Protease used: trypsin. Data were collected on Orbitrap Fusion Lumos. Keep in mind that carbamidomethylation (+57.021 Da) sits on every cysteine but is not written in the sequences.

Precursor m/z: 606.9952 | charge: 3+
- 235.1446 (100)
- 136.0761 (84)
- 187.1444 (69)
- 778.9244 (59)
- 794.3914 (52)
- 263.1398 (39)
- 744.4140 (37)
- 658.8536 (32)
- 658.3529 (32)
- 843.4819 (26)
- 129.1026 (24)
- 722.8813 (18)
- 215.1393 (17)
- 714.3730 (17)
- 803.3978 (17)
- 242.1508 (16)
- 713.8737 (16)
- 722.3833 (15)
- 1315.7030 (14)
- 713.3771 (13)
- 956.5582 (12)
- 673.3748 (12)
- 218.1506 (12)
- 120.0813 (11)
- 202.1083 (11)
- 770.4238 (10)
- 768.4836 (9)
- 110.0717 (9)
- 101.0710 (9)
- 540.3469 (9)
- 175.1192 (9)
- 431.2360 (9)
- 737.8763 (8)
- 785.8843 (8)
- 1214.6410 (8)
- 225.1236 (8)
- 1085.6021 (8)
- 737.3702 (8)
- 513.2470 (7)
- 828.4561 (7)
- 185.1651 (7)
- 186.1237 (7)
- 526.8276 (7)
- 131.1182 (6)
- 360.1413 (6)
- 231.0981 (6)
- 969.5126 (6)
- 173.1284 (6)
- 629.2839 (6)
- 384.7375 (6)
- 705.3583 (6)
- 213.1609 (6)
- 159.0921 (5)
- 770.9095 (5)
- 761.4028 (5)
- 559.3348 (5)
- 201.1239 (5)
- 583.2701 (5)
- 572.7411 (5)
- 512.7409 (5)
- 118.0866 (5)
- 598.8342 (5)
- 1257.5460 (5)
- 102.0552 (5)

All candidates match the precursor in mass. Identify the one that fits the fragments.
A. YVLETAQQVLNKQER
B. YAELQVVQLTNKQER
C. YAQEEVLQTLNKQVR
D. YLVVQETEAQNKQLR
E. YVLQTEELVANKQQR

Answer E: YVLQTEELVANKQQR. Totals of matched b and y ions: 5 for A, 2 for B, 2 for C, 3 for D and 15 for E.

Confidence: almost certain, 99%
Fragment matches:
- imm(Q), 101.07
- imm(E), 102.06
- imm(Y), 136.08
- y1, 175.12
- internal VL-28, 185.17
- internal VL, 213.16
- internal TE, 231.10
- a2, 235.14
- internal LQ, 242.15
- b2, 263.14
- internal TEE, 360.14
- y3, 431.24
- y4, 559.33
- y11^2+, 658.35
- y11^2+ isotope, 658.85
- y5, 673.37
- y12-18^2+, 713.38
- y12-17^2+, 713.87
- y12-17^2+ isotope, 714.37
- y12^2+, 722.38
- y12^2+ isotope, 722.88
- y6, 744.41
- y13^2+, 778.92
- y14^2+, 828.46
- y7, 843.48
- y8, 956.56
- y9, 1085.60
- y10, 1214.64
- y11, 1315.70